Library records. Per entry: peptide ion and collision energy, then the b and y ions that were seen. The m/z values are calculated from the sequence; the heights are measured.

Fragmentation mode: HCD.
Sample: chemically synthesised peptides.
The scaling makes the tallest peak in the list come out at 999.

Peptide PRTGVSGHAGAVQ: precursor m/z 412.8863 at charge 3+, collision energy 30
147.076	310	y1
246.145	20	y2
254.161	10	b2
396.709	280	b8 2+
412.230	20	b4
432.228	230	b9 2+
460.738	999	b10 2+
496.257	739	b11 2+
511.299	20	b5
545.791	50	b12 2+
655.352	70	b7
792.411	20	b8

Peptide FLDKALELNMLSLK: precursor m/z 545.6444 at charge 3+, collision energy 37
147.113	579	y1
260.197	350	y2
261.160	260	b2
347.229	999	y3
376.187	110	b3
460.313	689	y4
465.768	20	b8 2+
504.282	100	b4
575.319	320	b5
591.353	579	y5
630.373	150	y11 2+
687.887	30	y12 2+
688.403	370	b6
705.396	919	y6
817.445	450	b7
818.480	669	y7
947.523	280	y8
1044.572	90	b9
1060.607	250	y9
1131.644	240	y10

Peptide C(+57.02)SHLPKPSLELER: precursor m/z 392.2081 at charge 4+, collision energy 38
175.119	999	y1
193.068	20	b3 2+
209.126	30	y3 2+
304.162	559	y2
362.184	20	b6 2+
385.129	699	b3
417.246	719	y3
498.213	430	b4
546.288	270	y4
595.266	70	b5
746.404	50	y6
843.457	150	y7

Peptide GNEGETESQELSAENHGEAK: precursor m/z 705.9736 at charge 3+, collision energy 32
147.113	160	y1
172.072	879	b2
218.150	240	y2
301.114	220	b3
404.214	200	y4
471.717	140	y9 2+
528.259	100	y10 2+
541.273	180	y5
592.781	100	y11 2+
655.316	310	y6
656.810	70	y12 2+
700.326	490	y13 2+
764.847	270	y14 2+
784.358	230	y7
815.371	410	y15 2+
855.396	430	y8
879.892	70	y16 2+
908.403	420	y17 2+
942.428	999	y9
972.924	110	y18 2+
1055.512	549	y10
1184.554	260	y11
1399.645	160	y13

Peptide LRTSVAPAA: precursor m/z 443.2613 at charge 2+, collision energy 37
161.092	40	y2
258.145	290	y3
270.192	30	b2
329.182	10	y4
363.219	10	b7 2+
458.272	80	b4
557.341	300	b5
628.378	999	b6
796.468	30	b8

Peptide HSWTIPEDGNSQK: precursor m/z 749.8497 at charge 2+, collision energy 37
147.113	100	y1
225.098	999	b2
275.171	60	y2
362.203	160	y3
411.178	140	b3
437.699	10	y8 2+
512.225	140	b4
533.268	330	y5
625.309	110	b5
648.295	190	y6
777.337	50	y7
874.390	909	y8
987.474	90	y9
1088.522	50	y10
1274.601	40	y11
1361.633	30	y12

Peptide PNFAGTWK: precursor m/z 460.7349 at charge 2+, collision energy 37
147.113	480	y1
212.103	999	b2
333.192	799	y2
359.171	340	b3
434.240	210	y3
487.230	20	b5
491.261	480	y4
562.298	450	y5
588.278	20	b6
709.367	290	y6
823.410	280	y7

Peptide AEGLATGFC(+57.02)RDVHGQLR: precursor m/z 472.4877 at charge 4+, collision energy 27
175.119	30	y1
201.087	360	b2
258.108	120	b3
305.675	140	y5 2+
355.209	280	y6 2+
371.193	30	b4
448.891	100	y11 3+
473.283	210	y4
482.574	250	y12 3+
506.253	609	y13 3+
543.947	120	y14 3+
562.955	999	y15 3+
570.788	60	y9 2+
600.299	220	b7
605.969	80	y16 3+
610.342	70	y5
644.322	70	y10 2+
672.833	460	y11 2+
709.410	10	y6
723.357	599	y12 2+
758.875	769	y13 2+
815.418	10	y14 2+